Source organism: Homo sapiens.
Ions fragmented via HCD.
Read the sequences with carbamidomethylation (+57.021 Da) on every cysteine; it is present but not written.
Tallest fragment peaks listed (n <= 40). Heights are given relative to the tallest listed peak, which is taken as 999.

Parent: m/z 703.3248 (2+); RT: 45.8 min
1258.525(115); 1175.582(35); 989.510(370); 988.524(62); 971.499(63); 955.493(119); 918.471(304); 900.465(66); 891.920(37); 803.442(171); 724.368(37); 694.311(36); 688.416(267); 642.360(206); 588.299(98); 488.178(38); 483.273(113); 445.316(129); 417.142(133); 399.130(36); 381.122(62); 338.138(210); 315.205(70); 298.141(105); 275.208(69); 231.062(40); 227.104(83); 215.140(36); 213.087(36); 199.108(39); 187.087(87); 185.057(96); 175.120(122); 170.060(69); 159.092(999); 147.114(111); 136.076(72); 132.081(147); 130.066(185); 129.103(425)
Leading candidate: DDWAN(+0.98)DGWGLKK (almost certain, 99%)
Modified residues: deamidation on N5; Monoisotopic mass: 1404.6310 Da; Error: +2.9 ppm; Share of listed intensity explained: 61%; Backbone bonds with an ion: 8 of 11; From protein: Calnexin (CANX, P27824); Protein positions: 448-459; Taxon: Homo sapiens; Neutral mass: 1404.635 Da; Residues whose order the peaks leave open: G7-W8, G9-L10
Peak annotations: y1-H2O at 129.103, y1 at 147.114, Imm-W at 159.092, b2 at 231.062, y2 at 275.208, b3-H2O at 399.130, b3 at 417.142, y4 at 445.316, b4 at 488.178, y10(2+) at 588.299, y6 at 688.416, y7 at 803.442, y8-H2O at 900.465, y8 at 918.471, y9-H2O at 971.499, y9 at 989.510, y10 at 1175.582